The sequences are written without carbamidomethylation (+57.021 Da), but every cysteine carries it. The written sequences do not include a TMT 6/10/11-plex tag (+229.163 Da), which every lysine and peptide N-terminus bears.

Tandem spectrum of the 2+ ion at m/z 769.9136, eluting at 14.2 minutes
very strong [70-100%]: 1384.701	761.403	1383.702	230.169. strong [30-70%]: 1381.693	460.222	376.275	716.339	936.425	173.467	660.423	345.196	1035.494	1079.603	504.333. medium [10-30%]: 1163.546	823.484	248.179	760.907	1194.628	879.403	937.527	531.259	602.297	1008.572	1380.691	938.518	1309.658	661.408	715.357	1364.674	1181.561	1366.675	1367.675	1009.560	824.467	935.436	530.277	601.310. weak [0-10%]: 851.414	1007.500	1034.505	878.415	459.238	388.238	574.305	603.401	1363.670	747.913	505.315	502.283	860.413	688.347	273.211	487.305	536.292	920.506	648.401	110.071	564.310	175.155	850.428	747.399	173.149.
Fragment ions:
376.275 → y1
504.333 → y2
603.401 → y3
660.423 → y4
823.484 → y5
937.527 → y6
1008.572 → y7
1079.603 → y8
1194.628 → y9
345.196 → b1
460.222 → b2
531.259 → b3
602.297 → b4
716.339 → b5
879.403 → b6
936.425 → b7
1035.494 → b8
1163.546 → b9
487.305 → y2-NH3
920.506 → y6-NH3
574.305 → a4
688.347 → a5
1007.500 → a8
760.907 → precursor-H2O++
761.403 → precursor-NH3++
230.169 → intact tag
Candidates:
1. DN[Deamidated]AANYGVQK | 99%
Molecular formula: C61[13C]8H109N15[15N]2O22; Precursor error: -1.0 ppm; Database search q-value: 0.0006; Neutral mass: 1537.813 Da; Order not shown by the fragments: none

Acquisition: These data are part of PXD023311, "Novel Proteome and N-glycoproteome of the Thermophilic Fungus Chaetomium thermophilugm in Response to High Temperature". The sample originates from Thermochaetoides thermophila. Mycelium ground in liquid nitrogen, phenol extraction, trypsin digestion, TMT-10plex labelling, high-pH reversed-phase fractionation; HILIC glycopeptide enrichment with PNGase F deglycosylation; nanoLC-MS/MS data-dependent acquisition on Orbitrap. Conditions of this sample: strain: CGMCC 3.17990; material: mycelium; medium: CCM medium; time: 3 days growth; temperature: 30, 50 and 55 °C mixed in one TMT set; fraction: 9. The protease here was trypsin. Fragment spectra were generated by HCD and measured on Q Exactive Plus.